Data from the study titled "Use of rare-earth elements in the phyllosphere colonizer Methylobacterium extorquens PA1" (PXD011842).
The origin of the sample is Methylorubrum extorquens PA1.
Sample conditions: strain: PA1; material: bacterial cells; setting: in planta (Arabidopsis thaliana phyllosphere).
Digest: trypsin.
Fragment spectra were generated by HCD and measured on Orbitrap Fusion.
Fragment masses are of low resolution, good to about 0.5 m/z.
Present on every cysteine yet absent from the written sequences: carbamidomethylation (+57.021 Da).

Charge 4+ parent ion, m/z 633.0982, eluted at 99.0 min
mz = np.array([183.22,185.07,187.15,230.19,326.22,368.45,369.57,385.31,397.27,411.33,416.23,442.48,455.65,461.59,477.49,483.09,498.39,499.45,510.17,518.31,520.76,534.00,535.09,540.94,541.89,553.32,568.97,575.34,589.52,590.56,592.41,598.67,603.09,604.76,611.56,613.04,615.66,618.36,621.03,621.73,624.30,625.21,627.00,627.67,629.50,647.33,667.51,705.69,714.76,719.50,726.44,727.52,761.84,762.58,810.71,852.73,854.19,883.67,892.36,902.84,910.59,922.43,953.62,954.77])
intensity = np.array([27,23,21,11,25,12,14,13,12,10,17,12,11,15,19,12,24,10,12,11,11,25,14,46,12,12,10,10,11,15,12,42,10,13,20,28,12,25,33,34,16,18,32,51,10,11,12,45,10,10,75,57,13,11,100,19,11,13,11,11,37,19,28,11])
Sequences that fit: {"RLDLLDPSPLDVEITDIAHGLAR": "99%"}
Mods: none | Elemental formula: C111H185N31O36 | Precursor error: +1.5 ppm | Bonds covered: 14 of 22
Ions assigned:
810.71: y15²⁺
726.44: b6
540.94: y15³⁺
705.69: y13²⁺
598.67: y11²⁺
910.59: b8
953.62: y9
618.36: b11²⁺
534.00: y10²⁺
498.39: b4
611.56: b5
477.49: y9²⁺
416.23: y4
624.30: y6
385.31: b3
553.32: y5
854.19: y16²⁺
902.84: y17²⁺
954.77: y9 isotope
499.45: b4 isotope
719.50: y7-H2O